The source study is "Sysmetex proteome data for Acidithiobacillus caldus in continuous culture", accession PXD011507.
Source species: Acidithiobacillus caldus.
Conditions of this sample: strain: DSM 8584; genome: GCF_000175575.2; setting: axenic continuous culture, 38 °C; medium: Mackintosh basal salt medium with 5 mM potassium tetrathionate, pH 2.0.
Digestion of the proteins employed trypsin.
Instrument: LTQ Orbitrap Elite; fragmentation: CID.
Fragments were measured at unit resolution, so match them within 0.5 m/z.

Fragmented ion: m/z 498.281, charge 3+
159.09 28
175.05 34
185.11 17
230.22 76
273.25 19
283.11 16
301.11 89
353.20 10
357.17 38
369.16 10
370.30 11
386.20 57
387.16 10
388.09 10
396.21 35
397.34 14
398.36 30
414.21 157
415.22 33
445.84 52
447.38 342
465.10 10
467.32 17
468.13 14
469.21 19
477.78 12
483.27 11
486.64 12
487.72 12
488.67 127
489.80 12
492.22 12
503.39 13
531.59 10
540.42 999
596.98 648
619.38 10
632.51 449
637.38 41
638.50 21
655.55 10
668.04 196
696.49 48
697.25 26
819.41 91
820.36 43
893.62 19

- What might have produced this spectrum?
  TGAAISVPVGHGTLGR
Probability: 0.99
Not ruled out: none

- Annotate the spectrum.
  y1 175.05, y9^2 447.38, y11^2 540.42, y12^2 596.98, y13^2 632.51, y14^2 668.04, y14^3 445.84, y15^2 696.49, b2 159.09, b3 230.22, b4 301.11, b5 414.21, y10-NH3^2 488.67, b5-H2O 396.21, a5 386.20, b5 isotope 415.22

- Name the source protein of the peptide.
  ATP synthase subunit beta (atpD, A0A1E7YWP9), residues 78 to 93.

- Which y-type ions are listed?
  y1, y9, y11, y12, y13, y14 and y15.

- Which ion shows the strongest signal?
  Ion y11^2 is the peak at m/z 540.42: the last 11 residues (SVPVGHGTLGR), charge 2+.

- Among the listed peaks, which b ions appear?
  b2, b3, b4 and b5.